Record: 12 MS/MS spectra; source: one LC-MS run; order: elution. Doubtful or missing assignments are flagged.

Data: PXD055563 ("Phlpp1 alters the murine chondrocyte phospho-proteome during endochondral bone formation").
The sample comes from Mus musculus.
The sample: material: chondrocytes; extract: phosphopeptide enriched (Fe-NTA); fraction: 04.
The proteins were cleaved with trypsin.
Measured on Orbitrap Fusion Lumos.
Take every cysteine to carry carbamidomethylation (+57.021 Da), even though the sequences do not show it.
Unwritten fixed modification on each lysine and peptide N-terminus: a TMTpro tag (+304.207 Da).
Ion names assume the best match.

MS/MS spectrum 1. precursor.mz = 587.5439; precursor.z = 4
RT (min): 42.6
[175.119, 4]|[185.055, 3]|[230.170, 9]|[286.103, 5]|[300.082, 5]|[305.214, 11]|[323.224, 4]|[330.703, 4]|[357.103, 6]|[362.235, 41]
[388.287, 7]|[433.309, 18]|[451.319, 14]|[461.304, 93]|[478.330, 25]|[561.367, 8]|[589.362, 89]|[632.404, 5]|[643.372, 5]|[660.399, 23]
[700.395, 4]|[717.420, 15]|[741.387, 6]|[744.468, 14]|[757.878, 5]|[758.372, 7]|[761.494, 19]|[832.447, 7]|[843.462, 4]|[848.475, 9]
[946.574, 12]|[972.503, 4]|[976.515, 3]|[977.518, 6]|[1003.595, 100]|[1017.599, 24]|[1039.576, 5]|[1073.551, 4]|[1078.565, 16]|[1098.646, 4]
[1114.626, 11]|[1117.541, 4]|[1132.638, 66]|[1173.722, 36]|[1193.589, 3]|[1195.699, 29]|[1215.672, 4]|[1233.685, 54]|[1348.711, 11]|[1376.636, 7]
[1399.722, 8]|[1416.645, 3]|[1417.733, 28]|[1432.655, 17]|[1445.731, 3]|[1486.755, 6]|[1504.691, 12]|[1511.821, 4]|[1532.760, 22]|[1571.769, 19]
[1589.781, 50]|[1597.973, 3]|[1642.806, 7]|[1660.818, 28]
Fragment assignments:
| m/z | ion |
|---|---|
| 305.214 | intact tag |
| 362.235 | b1 |
| 433.309 | a2 |
| 451.319 | y1 |
| 461.304 | b2 |
| 561.367 | a3 |
| 589.362 | b3 |
| 632.404 | a4 |
| 643.372 | b4-NH3 |
| 660.399 | b4 |
| 700.395 | b5-NH3 |
| 717.420 | b5 |
| 744.468 | y4-NH3 |
| 761.494 | y4 |
| 832.447 | b6 |
| 946.574 | y6 |
| 1003.595 | y7 |
| 1114.626 | y8-H2O |
| 1117.541 | b9-H3PO4 |
| 1132.638 | y8 |
| 1215.672 | y9-H2O |
| 1233.685 | y9 |
| 1348.711 | y10 |
| 1417.733 | y11-H3PO4 |
| 1532.760 | y12-H3PO4 |
| 1589.781 | y13-H3PO4 |
| 1660.818 | y14-H3PO4 |
ID: GVQAGN[Deamidated]S[Phospho]DTEGGQPGRK [highly likely]
Species: Mus musculus

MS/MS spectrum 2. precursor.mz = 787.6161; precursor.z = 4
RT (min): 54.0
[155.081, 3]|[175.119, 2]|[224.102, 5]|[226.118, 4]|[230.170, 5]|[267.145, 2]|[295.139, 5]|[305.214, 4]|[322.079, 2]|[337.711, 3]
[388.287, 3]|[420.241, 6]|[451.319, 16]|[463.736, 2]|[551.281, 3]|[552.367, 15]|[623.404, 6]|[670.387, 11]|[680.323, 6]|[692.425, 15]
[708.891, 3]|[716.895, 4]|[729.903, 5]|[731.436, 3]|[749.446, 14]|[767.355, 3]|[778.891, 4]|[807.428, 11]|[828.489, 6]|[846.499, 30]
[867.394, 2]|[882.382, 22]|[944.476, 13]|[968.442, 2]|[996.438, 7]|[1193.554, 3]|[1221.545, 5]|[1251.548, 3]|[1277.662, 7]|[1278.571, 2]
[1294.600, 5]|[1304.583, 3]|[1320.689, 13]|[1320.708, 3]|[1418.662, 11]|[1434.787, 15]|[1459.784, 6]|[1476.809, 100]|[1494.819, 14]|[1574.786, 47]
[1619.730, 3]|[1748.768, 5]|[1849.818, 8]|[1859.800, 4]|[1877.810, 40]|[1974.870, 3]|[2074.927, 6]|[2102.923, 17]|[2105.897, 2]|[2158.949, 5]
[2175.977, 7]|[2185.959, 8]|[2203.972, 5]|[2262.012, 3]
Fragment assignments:
| m/z | ion |
|---|---|
| 305.214 | intact tag |
| 322.079 | internal-PGS[Phospho] |
| 420.241 | b1 |
| 451.319 | y1 |
| 463.736 | y6-H2O++ |
| 551.281 | b2 |
| 552.367 | y2 |
| 623.404 | y3 |
| 680.323 | b3 |
| 692.425 | y4-H3PO4 |
| 749.446 | y5-H3PO4 |
| 767.355 | b4 |
| 846.499 | y6-H3PO4 |
| 882.382 | b5 |
| 944.476 | y6 |
| 1251.548 | b9 |
| 1619.730 | b12 |
| 1748.768 | b13 |
| 1849.818 | a14 |
| 1859.800 | b14-H2O |
| 1877.810 | b14 |
| 1974.870 | b15 |
| 2074.927 | a16 |
| 2102.923 | b16 |
| 2175.977 | a17 |
| 2185.959 | b17-H2O |
| 2203.972 | b17 |
ID: DMESN[Deamidated]GPSQPRDEEPQTPGS[Phospho]ATK [highly likely]
Species: Mus musculus

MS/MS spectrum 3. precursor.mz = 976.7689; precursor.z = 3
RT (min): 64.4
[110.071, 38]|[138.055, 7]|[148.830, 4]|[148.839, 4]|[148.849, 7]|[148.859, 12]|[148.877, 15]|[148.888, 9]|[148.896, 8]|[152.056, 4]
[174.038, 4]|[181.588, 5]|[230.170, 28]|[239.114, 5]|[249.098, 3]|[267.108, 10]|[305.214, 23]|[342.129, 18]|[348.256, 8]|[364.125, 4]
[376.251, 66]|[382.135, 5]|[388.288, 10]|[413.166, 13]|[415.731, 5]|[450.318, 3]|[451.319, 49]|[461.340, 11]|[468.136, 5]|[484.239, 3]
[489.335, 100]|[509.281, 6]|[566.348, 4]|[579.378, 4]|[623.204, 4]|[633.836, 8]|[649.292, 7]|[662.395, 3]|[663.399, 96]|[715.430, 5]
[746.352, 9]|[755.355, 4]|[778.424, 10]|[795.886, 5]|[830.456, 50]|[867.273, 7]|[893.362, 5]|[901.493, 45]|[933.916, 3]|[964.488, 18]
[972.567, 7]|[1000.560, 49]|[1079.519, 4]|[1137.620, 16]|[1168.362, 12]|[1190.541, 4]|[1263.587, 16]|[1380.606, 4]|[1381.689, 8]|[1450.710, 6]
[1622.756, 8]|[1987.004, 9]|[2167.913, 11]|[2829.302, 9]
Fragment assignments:
| m/z | ion |
|---|---|
| 110.071 | immonium H |
| 239.114 | internal-HE-CO |
| 249.098 | internal-HE-H2O |
| 267.108 | internal-HE |
| 305.214 | intact tag |
| 342.129 | internal-PED |
| 348.256 | a1 |
| 364.125 | internal-HED-H2O |
| 376.251 | b1 |
| 382.135 | internal-HED |
| 413.166 | internal-PEDA |
| 451.319 | y1 |
| 461.340 | a2 |
| 489.335 | b2 |
| 566.348 | y2 |
| 633.836 | b9++ |
| 649.292 | internal-PEDAVH |
| 663.399 | y3 |
| 715.430 | b4 |
| 778.424 | y4 |
| 830.456 | b5 |
| 901.493 | b6 |
| 933.916 | b15-H3PO4++ |
| 964.488 | y6 |
| 972.567 | a7 |
| 1000.560 | b7 |
| 1079.519 | y7 |
| 1137.620 | b8 |
| 1190.541 | y8-H2O |
| 1380.606 | y10 |
| 1381.689 | b10 |
| 1450.710 | b11-H3PO4 |
| 1622.756 | b13-H3PO4 |
| 2167.913 | b18-H3PO4 |
ID: AIPEDAVHEDS[Phospho]GDEDGEDPDK [almost certain]
Species: Mus musculus

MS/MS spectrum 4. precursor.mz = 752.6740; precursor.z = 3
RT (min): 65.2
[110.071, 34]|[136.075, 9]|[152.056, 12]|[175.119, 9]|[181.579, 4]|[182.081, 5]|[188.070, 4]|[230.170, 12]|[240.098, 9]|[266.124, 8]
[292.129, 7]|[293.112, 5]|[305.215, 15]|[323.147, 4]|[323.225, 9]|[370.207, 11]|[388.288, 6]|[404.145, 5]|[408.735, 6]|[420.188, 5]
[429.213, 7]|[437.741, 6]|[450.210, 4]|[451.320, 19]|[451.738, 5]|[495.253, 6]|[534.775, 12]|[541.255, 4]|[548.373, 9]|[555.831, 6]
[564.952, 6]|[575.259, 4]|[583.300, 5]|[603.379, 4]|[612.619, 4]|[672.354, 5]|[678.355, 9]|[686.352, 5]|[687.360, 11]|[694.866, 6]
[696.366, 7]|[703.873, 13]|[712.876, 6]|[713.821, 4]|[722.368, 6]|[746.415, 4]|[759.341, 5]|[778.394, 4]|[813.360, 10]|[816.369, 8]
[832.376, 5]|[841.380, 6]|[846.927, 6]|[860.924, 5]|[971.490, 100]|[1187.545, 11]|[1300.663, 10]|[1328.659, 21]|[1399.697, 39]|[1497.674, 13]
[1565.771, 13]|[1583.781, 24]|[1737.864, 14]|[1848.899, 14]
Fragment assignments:
| m/z | ion |
|---|---|
| 110.071 | immonium H |
| 136.075 | immonium Y |
| 182.081 | y1 |
| 266.124 | internal-HQ |
| 292.129 | y2-H2O |
| 293.112 | y2-NH3 |
| 305.215 | intact tag |
| 370.207 | b3++ |
| 420.188 | y3-H2O |
| 429.213 | internal-PPYA |
| 450.210 | internal-PSHQ |
| 451.738 | b4++ |
| 534.775 | b6-H3PO4++ |
| 575.259 | y4 |
| 583.300 | b7-H3PO4++ |
| 713.821 | b8++ |
| 759.341 | y6 |
| 813.360 | y7-NH3 |
| 832.376 | b11-H2O++ |
| 841.380 | b11++ |
| 860.924 | b12-H3PO4++ |
| 971.490 | b5-H3PO4 |
| 1187.545 | y10 |
| 1328.659 | b8-H3PO4 |
| 1399.697 | b9-H3PO4 |
| 1497.674 | b9 |
| 1583.781 | b11-H3PO4 |
| 1848.899 | b13-H3PO4 |
ID: YRDYS[Phospho]PPYAPSHQQY [almost certain]
Species: Mus musculus

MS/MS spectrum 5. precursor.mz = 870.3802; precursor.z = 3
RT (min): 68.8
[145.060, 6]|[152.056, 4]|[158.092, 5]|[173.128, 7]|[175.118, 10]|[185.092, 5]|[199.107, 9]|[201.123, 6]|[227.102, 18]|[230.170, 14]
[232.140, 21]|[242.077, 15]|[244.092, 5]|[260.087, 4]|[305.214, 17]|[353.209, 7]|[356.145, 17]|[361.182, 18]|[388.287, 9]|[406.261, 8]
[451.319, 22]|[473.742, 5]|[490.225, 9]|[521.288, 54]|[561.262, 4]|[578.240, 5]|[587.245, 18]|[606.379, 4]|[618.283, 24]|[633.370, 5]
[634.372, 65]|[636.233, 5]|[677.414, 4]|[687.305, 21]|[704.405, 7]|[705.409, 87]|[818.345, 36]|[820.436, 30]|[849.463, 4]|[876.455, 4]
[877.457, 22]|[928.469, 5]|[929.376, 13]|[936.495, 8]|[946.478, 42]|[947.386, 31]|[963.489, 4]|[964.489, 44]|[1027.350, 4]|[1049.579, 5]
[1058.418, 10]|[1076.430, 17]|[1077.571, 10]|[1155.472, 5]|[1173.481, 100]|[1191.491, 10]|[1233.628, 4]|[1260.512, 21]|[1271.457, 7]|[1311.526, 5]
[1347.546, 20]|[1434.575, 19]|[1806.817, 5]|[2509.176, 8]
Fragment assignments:
| m/z | ion |
|---|---|
| 145.060 | internal-GS |
| 158.092 | y1-NH3 |
| 173.128 | internal-SL-CO |
| 175.118 | y1 |
| 185.092 | internal-SP |
| 199.107 | internal-PE-CO |
| 201.123 | internal-SL |
| 227.102 | internal-PE |
| 232.140 | y2 |
| 242.077 | internal-N[Deamidated]GS-H2O |
| 244.092 | internal-AN[Deamidated]G |
| 260.087 | internal-N[Deamidated]GS |
| 305.214 | intact tag |
| 356.145 | internal-PEE |
| 361.182 | y3 |
| 406.261 | b1 |
| 490.225 | y4 |
| 521.288 | b2 |
| 561.262 | y5 |
| 587.245 | y11-H3PO4++ |
| 606.379 | a3 |
| 618.283 | y6 |
| 634.372 | b3 |
| 636.233 | y11++ |
| 677.414 | a4 |
| 687.305 | y7-H3PO4 |
| 705.409 | b4 |
| 818.345 | y8-H3PO4 |
| 820.436 | b5 |
| 849.463 | a6 |
| 877.457 | b6 |
| 936.495 | a7 |
| 946.478 | b7-H2O |
| 947.386 | y9-H3PO4 |
| 964.489 | b7 |
| 1027.350 | y9-H2O |
| 1049.579 | a8 |
| 1076.430 | y10-H3PO4 |
| 1077.571 | b8 |
| 1173.481 | y11-H3PO4 |
| 1233.628 | b10-H2O |
| 1260.512 | y12-H3PO4 |
| 1271.457 | y11 |
| 1347.546 | y13-H3PO4 |
| 1434.575 | y14-H3PO4 |
ID: TDLAN[Deamidated]GSLSSSPEEMS[Phospho]GAEEGR [highly likely]
Species: Mus musculus

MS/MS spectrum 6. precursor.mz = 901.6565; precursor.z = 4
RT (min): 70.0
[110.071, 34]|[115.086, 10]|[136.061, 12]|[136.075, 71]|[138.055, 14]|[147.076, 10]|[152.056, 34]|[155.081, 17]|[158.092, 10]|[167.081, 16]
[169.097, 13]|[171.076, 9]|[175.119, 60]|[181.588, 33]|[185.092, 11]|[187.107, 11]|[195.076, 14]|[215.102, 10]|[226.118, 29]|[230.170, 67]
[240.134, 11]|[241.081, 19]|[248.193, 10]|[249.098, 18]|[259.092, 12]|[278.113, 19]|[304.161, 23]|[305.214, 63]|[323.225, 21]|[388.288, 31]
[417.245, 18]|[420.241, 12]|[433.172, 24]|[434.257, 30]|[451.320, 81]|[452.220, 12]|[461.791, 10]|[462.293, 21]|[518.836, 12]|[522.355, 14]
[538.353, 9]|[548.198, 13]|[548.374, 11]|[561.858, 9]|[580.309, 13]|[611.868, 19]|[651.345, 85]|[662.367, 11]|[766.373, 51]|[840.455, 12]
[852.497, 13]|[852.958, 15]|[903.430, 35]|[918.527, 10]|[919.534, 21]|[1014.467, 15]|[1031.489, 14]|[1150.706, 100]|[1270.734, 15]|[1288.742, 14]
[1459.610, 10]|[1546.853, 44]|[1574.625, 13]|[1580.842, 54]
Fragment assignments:
| m/z | ion |
|---|---|
| 110.071 | immonium H |
| 136.075 | immonium Y |
| 158.092 | y1-NH3 |
| 175.119 | y1 |
| 304.161 | y2 |
| 305.214 | intact tag |
| 417.245 | y3 |
| 433.172 | internal-PGYD |
| 452.220 | y7++ |
| 462.293 | b3++ |
| 518.836 | b4++ |
| 548.198 | internal-PGYDD |
| 580.309 | y4 |
| 651.345 | y5 |
| 766.373 | y6 |
| 903.430 | y7 |
| 1014.467 | y8-NH3 |
| 1031.489 | y8 |
| 1150.706 | b5 |
| 1459.610 | y12-H3PO4 |
| 1574.625 | y13-H3PO4 |
ID: KEGINPGYDDYADS[Phospho]DEDQHDAYLER [highly likely]
Species: Mus musculus

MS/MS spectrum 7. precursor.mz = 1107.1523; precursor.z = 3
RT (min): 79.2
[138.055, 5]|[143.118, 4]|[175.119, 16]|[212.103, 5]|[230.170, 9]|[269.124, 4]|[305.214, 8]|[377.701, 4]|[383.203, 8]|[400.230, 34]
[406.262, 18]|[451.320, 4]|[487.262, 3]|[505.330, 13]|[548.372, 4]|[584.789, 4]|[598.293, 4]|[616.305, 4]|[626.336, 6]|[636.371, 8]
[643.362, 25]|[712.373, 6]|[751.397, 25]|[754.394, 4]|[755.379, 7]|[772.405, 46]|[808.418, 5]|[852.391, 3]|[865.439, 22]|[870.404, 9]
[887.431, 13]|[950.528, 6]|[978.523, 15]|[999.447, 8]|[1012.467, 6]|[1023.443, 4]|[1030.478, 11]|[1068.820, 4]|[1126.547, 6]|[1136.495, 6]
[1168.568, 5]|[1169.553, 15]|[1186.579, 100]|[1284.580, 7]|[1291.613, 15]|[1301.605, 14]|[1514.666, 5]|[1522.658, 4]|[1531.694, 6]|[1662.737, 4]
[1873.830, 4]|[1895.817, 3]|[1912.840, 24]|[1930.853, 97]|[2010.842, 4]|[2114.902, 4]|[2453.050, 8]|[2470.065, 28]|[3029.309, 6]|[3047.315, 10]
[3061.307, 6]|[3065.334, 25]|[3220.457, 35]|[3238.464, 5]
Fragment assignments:
| m/z | ion |
|---|---|
| 175.119 | y1 |
| 212.103 | internal-PN |
| 269.124 | internal-GPN |
| 305.214 | intact tag |
| 377.701 | y6-H2O++ |
| 383.203 | y3-NH3 |
| 400.230 | y3 |
| 406.262 | b1 |
| 505.330 | b2 |
| 584.789 | y10-H2O++ |
| 626.336 | y5-NH3 |
| 636.371 | b3 |
| 643.362 | y5 |
| 751.397 | b4 |
| 754.394 | y6-H2O |
| 755.379 | y6-NH3 |
| 772.405 | y6 |
| 808.418 | b5 |
| 865.439 | b6 |
| 870.404 | y7-NH3 |
| 887.431 | y7 |
| 950.528 | a7 |
| 978.523 | b7 |
| 999.447 | y8-NH3 |
| 1168.568 | y10-H2O |
| 1169.553 | y10-NH3 |
| 1186.579 | y10 |
| 1284.580 | y11-NH3 |
| 1291.613 | b10-H2O |
| 1301.605 | y11 |
| 1912.840 | y17-H3PO4 |
| 2114.902 | y19-H3PO4 |
ID: TVMDGGLESDGPNMT[Phospho]EN[Deamidated]GLEDESRPQR [highly likely]
Species: Mus musculus

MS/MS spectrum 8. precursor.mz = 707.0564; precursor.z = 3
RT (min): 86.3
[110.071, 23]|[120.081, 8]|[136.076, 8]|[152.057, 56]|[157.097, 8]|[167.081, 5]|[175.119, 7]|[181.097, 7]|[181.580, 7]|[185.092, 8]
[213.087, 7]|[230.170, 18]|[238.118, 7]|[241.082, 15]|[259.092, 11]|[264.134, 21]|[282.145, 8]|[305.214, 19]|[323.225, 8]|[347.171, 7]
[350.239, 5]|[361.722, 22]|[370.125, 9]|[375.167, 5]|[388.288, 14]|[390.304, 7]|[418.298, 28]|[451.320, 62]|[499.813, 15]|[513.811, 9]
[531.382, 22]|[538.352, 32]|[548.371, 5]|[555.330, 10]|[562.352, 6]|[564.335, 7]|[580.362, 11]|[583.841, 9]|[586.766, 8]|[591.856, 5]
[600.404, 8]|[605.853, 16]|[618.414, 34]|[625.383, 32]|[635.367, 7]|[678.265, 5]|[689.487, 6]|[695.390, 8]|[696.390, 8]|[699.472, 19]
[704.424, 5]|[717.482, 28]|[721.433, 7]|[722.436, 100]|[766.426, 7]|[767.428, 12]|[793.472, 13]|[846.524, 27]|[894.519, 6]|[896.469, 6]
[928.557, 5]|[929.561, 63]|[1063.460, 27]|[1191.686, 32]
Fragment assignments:
| m/z | ion |
|---|---|
| 157.097 | internal-PS-CO |
| 167.081 | internal-PS-H2O |
| 185.092 | internal-PS |
| 305.214 | intact tag |
| 361.722 | y4++ |
| 390.304 | a1 |
| 418.298 | b1 |
| 451.320 | y1 |
| 531.382 | b2 |
| 538.352 | y2 |
| 600.404 | b3-H2O |
| 618.414 | b3 |
| 625.383 | y3 |
| 689.487 | a4 |
| 699.472 | b4-H2O |
| 704.424 | y4-H2O |
| 717.482 | b4 |
| 722.436 | y4 |
| 793.472 | y5 |
| 846.524 | b5 |
| 894.519 | y6 |
| 929.561 | b6-H3PO4 |
ID: IISVET[Phospho]PTTAPSSK [almost certain]
Species: Mus musculus

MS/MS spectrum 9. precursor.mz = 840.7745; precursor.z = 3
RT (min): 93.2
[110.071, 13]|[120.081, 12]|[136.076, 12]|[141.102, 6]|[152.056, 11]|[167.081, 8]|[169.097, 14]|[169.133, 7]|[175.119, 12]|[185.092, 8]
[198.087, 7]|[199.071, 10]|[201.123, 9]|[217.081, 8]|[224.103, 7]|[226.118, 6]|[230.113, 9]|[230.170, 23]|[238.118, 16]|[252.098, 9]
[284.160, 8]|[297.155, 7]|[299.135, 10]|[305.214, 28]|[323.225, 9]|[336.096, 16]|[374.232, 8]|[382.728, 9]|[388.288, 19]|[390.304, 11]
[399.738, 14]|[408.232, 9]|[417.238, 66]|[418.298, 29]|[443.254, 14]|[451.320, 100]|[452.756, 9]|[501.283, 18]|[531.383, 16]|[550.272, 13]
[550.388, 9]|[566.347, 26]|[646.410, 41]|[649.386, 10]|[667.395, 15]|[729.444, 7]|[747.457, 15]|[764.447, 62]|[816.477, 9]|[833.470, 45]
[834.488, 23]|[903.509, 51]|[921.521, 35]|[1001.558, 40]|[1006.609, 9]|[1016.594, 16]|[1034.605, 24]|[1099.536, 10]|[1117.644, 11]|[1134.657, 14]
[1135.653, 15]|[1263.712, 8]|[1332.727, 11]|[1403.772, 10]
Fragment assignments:
| m/z | ion |
|---|---|
| 141.102 | internal-AP-CO |
| 167.081 | internal-SP-H2O |
| 169.097 | internal-AP |
| 185.092 | internal-SP |
| 199.071 | internal-DT-H2O |
| 201.123 | internal-SL |
| 217.081 | internal-DT |
| 230.113 | internal-TQ |
| 305.214 | intact tag |
| 336.096 | internal-S[Phospho]AP |
| 382.728 | y4++ |
| 390.304 | a1 |
| 417.238 | y5-H2O++ |
| 418.298 | b1 |
| 451.320 | y1 |
| 452.756 | y6-H2O++ |
| 501.283 | y7-H2O++ |
| 531.383 | b2 |
| 566.347 | y2 |
| 646.410 | b3 |
| 649.386 | y3-H2O |
| 667.395 | y3 |
| 729.444 | b4-H2O |
| 747.457 | b4 |
| 764.447 | y4 |
| 816.477 | b5-H2O |
| 833.470 | y5-H2O |
| 834.488 | b5 |
| 903.509 | b6-H2O |
| 921.521 | b6 |
| 1001.558 | y7-H2O |
| 1006.609 | a7 |
| 1016.594 | b7-H2O |
| 1034.605 | b7 |
| 1117.644 | b8-H2O |
| 1135.653 | b8 |
| 1263.712 | b9 |
| 1332.727 | b10-H3PO4 |
| 1403.772 | b11-H3PO4 |
ID: ILDTSSLTQS[Phospho]APASPTN[Deamidated]K [highly likely]
Species: Mus musculus

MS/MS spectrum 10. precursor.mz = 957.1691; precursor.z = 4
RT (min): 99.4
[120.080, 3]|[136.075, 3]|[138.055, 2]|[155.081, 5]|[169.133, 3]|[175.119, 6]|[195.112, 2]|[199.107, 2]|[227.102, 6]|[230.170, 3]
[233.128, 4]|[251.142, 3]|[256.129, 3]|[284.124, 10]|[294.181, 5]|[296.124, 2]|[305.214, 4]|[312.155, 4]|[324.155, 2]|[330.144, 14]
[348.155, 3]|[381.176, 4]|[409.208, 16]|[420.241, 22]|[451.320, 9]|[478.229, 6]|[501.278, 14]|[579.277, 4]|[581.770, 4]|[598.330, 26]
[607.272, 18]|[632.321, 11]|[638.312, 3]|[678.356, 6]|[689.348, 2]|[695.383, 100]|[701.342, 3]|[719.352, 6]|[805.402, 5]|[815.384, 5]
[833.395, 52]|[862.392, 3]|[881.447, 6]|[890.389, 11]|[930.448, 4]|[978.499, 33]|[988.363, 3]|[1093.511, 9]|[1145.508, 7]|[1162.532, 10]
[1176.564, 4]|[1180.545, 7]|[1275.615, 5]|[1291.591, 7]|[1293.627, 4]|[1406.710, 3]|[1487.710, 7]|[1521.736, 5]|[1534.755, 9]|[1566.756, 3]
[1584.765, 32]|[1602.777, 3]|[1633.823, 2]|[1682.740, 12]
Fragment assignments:
| m/z | ion |
|---|---|
| 136.075 | immonium Y |
| 175.119 | y1 |
| 305.214 | intact tag |
| 330.144 | internal-PYS-H2O |
| 348.155 | internal-PYS |
| 420.241 | b1 |
| 478.229 | y4 |
| 632.321 | b3 |
| 689.348 | internal-PYSLLD |
| 701.342 | b4-H2O |
| 719.352 | b4 |
| 805.402 | a5 |
| 815.384 | b5-H2O |
| 833.395 | b5 |
| 930.448 | b6 |
| 1093.511 | b7 |
| 1162.532 | b8-H2O |
| 1180.545 | b8 |
| 1275.615 | b9-H2O |
| 1293.627 | b9 |
| 1406.710 | b10 |
| 1521.736 | b11 |
ID: DPDSNPYSLLDNTESDQTADTDASESHHSTN[Deamidated]R as its M+1 isotope [more likely than not]; else DPDSNPYSLLDN[Deamidated]TESDQTADTDASESHHSTNR as its M+1 isotope [less likely]
Species: Mus musculus

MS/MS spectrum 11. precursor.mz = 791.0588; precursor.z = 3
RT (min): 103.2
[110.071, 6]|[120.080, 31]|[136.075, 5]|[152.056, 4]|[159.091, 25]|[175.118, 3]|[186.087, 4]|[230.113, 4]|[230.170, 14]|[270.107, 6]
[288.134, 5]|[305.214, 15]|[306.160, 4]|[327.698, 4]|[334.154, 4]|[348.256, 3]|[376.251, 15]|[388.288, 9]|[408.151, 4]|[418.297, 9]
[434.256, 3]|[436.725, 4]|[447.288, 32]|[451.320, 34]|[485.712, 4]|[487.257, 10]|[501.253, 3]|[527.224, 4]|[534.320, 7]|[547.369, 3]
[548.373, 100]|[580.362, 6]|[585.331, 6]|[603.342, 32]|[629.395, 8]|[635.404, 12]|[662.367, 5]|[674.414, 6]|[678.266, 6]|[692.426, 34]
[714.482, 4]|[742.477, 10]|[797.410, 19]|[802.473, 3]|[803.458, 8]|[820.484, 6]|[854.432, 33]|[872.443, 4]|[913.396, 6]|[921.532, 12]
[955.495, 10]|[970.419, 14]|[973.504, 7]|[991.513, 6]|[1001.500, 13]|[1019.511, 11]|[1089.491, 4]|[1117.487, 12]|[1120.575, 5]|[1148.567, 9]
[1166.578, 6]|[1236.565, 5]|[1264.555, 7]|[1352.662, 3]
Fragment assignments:
| m/z | ion |
|---|---|
| 120.080 | immonium F |
| 159.091 | immonium W |
| 186.087 | internal-QG |
| 230.113 | internal-TQ |
| 270.107 | internal-PDG |
| 288.134 | internal-WT |
| 305.214 | intact tag |
| 306.160 | internal-FW-CO |
| 334.154 | internal-FW |
| 348.256 | a1 |
| 376.251 | b1 |
| 447.288 | b2 |
| 451.320 | y1 |
| 534.320 | b3 |
| 548.373 | y2 |
| 603.342 | b4-H3PO4 |
| 635.404 | y3 |
| 674.414 | y4-H2O |
| 692.426 | y4 |
| 802.473 | y5-H2O |
| 803.458 | y5-NH3 |
| 820.484 | y5 |
| 872.443 | b7-H3PO4 |
| 913.396 | b6 |
| 921.532 | y6 |
| 970.419 | b7 |
| 1019.511 | b8-H3PO4 |
| 1089.491 | a8 |
| 1117.487 | b8 |
| 1166.578 | b9-H3PO4 |
| 1236.565 | a9 |
| 1264.555 | b9 |
| 1352.662 | b10-H3PO4 |
ID: AASS[Phospho]PDGFFWTQGSPK [almost certain]
Species: Mus musculus

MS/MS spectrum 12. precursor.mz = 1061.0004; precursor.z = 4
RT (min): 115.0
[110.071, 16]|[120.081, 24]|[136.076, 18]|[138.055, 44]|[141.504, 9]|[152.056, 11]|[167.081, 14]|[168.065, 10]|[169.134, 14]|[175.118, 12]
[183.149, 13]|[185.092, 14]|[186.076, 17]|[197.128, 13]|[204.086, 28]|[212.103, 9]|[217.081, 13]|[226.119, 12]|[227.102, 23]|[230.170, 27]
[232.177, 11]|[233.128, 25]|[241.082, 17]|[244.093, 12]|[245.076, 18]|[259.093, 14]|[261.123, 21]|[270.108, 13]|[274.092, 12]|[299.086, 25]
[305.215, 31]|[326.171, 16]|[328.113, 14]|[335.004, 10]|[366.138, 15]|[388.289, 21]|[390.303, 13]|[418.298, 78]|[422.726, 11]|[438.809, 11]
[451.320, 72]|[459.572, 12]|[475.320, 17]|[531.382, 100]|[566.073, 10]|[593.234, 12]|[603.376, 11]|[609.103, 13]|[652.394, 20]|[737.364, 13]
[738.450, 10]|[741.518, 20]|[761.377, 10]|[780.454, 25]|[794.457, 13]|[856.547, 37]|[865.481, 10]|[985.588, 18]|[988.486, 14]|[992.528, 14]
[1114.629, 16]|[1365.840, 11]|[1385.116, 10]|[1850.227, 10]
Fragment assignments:
| m/z | ion |
|---|---|
| 136.076 | immonium Y |
| 212.103 | internal-PGG |
| 244.093 | internal-DGA |
| 270.108 | internal-PDG |
| 305.215 | intact tag |
| 326.171 | internal-PLD |
| 390.303 | a1 |
| 418.298 | b1 |
| 451.320 | y1 |
| 531.382 | b2 |
| 652.394 | y4 |
| 737.364 | y15-H3PO4++ |
| 741.518 | b4 |
| 780.454 | y6 |
| 856.547 | b5 |
| 985.588 | b6 |
| 992.528 | y8 |
| 1114.629 | b7 |
ID: LIPLDEECAM[Oxidation]DETPYVETLEPGGSGGS[Phospho]PDGAGGSK as its M+1 isotope [about even]; else LIPLDEECAM[Oxidation]DETPYVETLEPGGS[Phospho]GGSPDGAGGSK as its M+1 isotope [less likely]; else LIPLDEECAM[Oxidation]DET[Phospho]PYVETLEPGGSGGSPDGAGGSK as its M+1 isotope [less likely]; else LIPLDEECAMDET[Phospho]PYVETLEP[Oxidation]GGSGGSPDGAGGSK as its M+1 isotope [less likely]
Species: Mus musculus